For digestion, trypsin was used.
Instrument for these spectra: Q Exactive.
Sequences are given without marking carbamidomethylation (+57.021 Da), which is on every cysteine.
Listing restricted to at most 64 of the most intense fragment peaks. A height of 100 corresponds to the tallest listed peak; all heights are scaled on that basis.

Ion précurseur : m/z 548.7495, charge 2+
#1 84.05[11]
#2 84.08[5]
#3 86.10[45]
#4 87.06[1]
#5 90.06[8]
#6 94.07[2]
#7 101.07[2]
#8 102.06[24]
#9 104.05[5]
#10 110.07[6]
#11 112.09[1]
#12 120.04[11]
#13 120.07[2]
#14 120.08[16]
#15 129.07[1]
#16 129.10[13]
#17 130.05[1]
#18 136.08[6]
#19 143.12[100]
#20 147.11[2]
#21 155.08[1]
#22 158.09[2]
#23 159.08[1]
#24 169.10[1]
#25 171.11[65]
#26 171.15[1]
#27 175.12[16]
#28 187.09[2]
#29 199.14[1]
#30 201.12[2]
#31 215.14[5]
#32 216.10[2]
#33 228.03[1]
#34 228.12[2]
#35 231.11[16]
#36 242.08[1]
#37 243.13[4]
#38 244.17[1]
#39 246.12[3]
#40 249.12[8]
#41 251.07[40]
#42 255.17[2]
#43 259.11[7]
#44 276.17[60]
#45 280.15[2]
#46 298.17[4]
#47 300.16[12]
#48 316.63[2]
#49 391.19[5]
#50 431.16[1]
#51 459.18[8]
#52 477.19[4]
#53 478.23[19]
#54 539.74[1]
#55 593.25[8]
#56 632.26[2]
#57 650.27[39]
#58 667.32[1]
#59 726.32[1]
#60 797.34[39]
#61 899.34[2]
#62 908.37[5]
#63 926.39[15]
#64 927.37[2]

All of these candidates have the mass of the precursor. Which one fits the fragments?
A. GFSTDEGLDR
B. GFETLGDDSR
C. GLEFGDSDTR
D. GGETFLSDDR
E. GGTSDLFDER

Answer C: GLEFGDSDTR. Ion types: b and y; matched: 1 for A, 1 for B, 10 for C, 1 for D and 2 for E.

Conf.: 0.99
Assigned peaks: 84.05 -> immonium E-H2O | 86.10 -> immonium L/I | 102.06 -> immonium E | 112.09 -> immonium R-NH3 | 120.08 -> immonium F | 143.12 -> a2 | 158.09 -> y1-NH3 | 171.11 -> b2 | 175.12 -> y1 | 215.14 -> int LE-CO | 243.13 -> int LE | 276.17 -> y2 | 300.16 -> b3 | 316.63 -> y6-H2O^2 | 391.19 -> y3 | 478.23 -> y4 | 539.74 -> precursor-H2O^2 | 593.25 -> y5 | 632.26 -> y6-H2O | 650.27 -> y6 | 797.34 -> y7 | 908.37 -> y8-H2O | 926.39 -> y8